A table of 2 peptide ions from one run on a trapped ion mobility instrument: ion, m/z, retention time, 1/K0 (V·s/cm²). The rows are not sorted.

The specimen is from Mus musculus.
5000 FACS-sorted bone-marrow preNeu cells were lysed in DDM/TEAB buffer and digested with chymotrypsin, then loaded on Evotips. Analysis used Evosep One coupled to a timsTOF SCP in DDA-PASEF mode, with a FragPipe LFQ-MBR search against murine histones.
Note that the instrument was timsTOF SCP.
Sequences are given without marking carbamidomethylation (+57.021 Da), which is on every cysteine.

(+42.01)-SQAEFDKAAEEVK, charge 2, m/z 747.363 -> 1/K0 1.103, RT 18.3 min
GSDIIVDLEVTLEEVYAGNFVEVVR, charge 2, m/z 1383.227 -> 1/K0 1.442, RT 31.6 min